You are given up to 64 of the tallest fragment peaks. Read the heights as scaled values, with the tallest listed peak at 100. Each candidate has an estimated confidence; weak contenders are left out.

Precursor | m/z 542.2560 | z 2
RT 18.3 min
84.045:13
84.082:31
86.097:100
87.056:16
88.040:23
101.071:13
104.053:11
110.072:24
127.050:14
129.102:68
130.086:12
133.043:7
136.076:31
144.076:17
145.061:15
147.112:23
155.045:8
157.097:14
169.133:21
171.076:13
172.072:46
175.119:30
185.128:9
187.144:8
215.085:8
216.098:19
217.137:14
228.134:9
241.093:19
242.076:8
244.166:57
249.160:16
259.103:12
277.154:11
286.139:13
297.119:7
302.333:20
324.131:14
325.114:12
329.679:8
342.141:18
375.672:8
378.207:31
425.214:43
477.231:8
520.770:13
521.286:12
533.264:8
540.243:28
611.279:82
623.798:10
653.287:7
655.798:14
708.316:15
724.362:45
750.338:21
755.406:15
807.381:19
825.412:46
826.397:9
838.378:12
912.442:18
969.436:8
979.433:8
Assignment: NGSTIADSYR (0.99)
Chemical formula: C44H70N14O18
Explained intensity: 48%
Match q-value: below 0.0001
Peaks accounted for: 175.119 y1 | 425.214 y3 | 540.243 y4 | 611.279 y5 | 724.362 y6 | 825.412 y7 | 912.442 y8 | 172.072 b2 | 259.103 b3 | 155.045 b2-NH3 | 241.093 b3-H2O | 242.076 b3-NH3 | 342.141 b4-H2O | 87.056 a1 | 144.076 a2 | 127.050 internal GS-H2O | 145.061 internal GS | 185.128 internal IA | 86.097 immonium L/I | 88.040 immonium D | 136.076 immonium Y

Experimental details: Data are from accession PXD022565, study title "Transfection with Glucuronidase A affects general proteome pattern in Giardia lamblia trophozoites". Sample: Giardia duodenalis assemblage B. Enzyme used for proteolysis: trypsin. Acquired on Q Exactive HF with HCD.